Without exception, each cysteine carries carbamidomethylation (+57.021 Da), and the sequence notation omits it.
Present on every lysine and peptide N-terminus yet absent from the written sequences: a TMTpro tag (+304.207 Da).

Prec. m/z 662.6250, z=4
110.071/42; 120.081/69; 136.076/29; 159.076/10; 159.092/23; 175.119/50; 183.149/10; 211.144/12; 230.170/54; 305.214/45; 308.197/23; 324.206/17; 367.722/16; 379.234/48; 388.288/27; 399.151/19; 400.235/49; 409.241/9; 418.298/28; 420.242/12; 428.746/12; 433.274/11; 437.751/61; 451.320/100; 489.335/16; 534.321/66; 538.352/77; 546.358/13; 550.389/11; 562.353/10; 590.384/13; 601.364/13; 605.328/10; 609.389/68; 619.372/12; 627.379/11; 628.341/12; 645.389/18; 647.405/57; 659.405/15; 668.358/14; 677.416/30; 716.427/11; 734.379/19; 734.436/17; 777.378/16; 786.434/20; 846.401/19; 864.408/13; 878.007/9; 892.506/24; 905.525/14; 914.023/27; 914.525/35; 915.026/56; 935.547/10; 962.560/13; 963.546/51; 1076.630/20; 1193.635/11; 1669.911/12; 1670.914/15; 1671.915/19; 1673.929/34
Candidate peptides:
- TGALSTGALPPLAPEGDSVASK [90%]
Modified residues: only the fixed ones
Formula: C104[13C]14H197N25[15N]4O38
Precursor mass error: -0.6 ppm
Intensity explained: 40%
Backbone bonds with an ion: 10 of 21
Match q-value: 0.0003
Protein's organism: Homo sapiens
Labelled peaks: 451.32 [y1], 538.35 [y2], 609.39 [y3], 534.32 [b3], 647.41 [b4], 963.55 [b8], 379.23 [internal-ALPP], 305.21 [intact tag], 892.51 [b7], 308.20 [internal-LPP], 1076.63 [b9], 786.43 [y13++], 399.15 [internal-PEGD], 734.44 [b5], 1193.64 [y9], 716.43 [b5-H2O], 935.55 [a8], 605.33 [internal-PPLAPE]

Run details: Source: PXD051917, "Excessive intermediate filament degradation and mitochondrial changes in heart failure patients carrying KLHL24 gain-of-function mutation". Taxonomy: Homo sapiens. The study asks how a gain-of-function mutation in the ubiquitin ligase adaptor KLHL24 causes heart failure. It compares patient-derived induced pluripotent stem cell cardiomyocytes carrying the mutation with gene-repaired isogenic controls by TMT proteomics, and patient left ventricle tissue with control tissue by label-free proteomics. Protein digestion was performed with trypsin. Note that the data were acquired on Orbitrap Exploris 480 with HCD fragmentation.